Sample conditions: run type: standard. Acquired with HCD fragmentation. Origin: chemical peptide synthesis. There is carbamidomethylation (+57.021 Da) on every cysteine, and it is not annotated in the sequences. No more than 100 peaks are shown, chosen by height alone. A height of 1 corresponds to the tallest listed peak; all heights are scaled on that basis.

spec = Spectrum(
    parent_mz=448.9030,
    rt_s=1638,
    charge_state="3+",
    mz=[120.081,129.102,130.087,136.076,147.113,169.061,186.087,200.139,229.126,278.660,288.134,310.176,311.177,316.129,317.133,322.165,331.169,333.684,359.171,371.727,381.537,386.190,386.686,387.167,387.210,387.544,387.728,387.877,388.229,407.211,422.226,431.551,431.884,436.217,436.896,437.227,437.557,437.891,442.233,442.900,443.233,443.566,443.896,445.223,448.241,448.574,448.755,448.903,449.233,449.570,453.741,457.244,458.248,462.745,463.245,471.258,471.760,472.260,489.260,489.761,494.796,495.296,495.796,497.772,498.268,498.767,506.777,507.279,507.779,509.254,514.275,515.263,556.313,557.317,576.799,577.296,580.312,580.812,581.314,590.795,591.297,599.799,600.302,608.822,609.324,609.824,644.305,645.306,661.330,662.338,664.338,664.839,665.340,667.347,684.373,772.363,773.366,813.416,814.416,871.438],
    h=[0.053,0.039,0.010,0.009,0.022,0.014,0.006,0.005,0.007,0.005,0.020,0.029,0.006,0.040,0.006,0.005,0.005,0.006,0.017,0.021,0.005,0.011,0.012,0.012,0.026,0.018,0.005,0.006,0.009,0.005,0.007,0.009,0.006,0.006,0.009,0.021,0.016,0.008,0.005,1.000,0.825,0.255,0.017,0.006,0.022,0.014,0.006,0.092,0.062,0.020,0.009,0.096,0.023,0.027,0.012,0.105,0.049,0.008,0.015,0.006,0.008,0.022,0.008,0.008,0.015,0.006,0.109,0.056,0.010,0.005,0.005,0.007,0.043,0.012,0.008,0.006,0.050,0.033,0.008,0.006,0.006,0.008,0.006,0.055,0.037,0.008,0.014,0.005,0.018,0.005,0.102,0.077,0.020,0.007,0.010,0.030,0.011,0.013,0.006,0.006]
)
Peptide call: QGFAKEQVFYK
Confidence: 99%
Formula: C64H93N15O17
Bond coverage: 10 of 10
Measured neutral mass: 1343.687 Da
Fragment ions:
442.90 → prec-H2O^3
443.23 → prec-H2O^3 isotope
443.57 → prec-H2O^3 2nd isotope
506.78 → y8^2
471.26 → y7^2
457.24 → y3
448.90 → prec^3
507.28 → y8^2 isotope
608.82 → y10^2
120.08 → imm(F)
580.31 → y9^2
471.76 → y7^2 isotope
556.31 → y4
316.13 → b3-NH3
129.10 → y1-H2O
609.32 → y10^2 isotope
580.81 → y9^2 isotope
772.36 → b7-NH3
310.18 → y2
462.75 → y7-NH3^2
387.21 → y9^3
458.25 → y3 isotope
147.11 → y1
661.33 → b6
387.54 → y9^3 isotope
498.27 → y8-NH3^2
644.31 → b6-NH3
169.06 → b2-NH3
813.42 → y6
463.25 → y7-NH3^2 isotope
386.69 → b7-NH3^2
387.17 → b4-NH3
557.32 → y4 isotope
773.37 → b7-NH3 isotope
386.19 → b7-H2O^2
684.37 → y5
507.78 → y8^2 2nd isotope
130.09 → y1-NH3
136.08 → imm(Y)
599.80 → b10^2
472.26 → y7^2 2nd isotope
581.31 → y9^2 2nd isotope
609.82 → y10^2 2nd isotope
497.77 → y8-H2O^2
515.26 → b5-NH3
667.35 → y5-NH3
229.13 → y3^2
600.30 → b10^2 isotope
387.88 → y9^3 2nd isotope
498.77 → y8-NH3^2 isotope
317.13 → b3-NH3 isotope
814.42 → y6 isotope
871.44 → b8-NH3
590.80 → b10-H2O^2
436.22 → b8-NH3^2
591.30 → b10-H2O^2 isotope
311.18 → y2 isotope
186.09 → b2
514.28 → b5-H2O
278.66 → y4^2
662.34 → b6 isotope
407.21 → y6^2
200.14 → AK internal
322.17 → b6-H2O^2
331.17 → b6^2
645.31 → b6-NH3 isotope